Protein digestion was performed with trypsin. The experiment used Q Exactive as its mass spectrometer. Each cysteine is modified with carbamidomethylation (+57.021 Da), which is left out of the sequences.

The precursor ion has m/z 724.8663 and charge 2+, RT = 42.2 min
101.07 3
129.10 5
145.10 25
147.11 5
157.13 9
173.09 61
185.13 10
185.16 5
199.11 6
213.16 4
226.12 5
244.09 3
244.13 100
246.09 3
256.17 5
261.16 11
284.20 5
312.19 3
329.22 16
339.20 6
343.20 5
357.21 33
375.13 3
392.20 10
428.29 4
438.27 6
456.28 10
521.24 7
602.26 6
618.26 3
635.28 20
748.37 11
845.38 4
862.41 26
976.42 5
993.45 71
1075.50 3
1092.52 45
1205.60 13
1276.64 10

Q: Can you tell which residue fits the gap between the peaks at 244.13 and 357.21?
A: The gap amounts to 113.08; the matching residue is leucine or isoleucine (L/I) at residue mass 113.08.

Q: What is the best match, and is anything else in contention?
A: TAALVMNINEMNK (prob. 99%)

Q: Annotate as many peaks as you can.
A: 129.10 [y1-H2O], 145.10 [a2], 147.11 [y1], 157.13 [int AL-CO], 173.09 [b2], 185.13 [int AL], 185.16 [int LV-CO], 213.16 [int LV], 226.12 [b3-H2O], 244.09 [int NE], 244.13 [b3], 246.09 [int MN], 256.17 [int AAL], 261.16 [y2], 284.20 [int ALV], 329.22 [a4], 339.20 [b4-H2O], 357.21 [b4], 375.13 [int NEM], 392.20 [y3], 428.29 [a5], 438.27 [b5-H2O], 456.28 [b5], 521.24 [y4], 618.26 [y5-NH3], 635.28 [y5], 748.37 [y6], 845.38 [y7-NH3], 862.41 [y7], 976.42 [y8-NH3], 993.45 [y8], 1075.50 [y9-NH3], 1092.52 [y9], 1205.60 [y10], 1276.64 [y11]

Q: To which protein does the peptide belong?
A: UDP-3-O-(3-hydroxymyristoyl)glucosamine N-acyltransferase (lpxD, Q7N8N7), residues 316 to 328.

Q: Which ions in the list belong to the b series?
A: b2, b3, b4 and b5.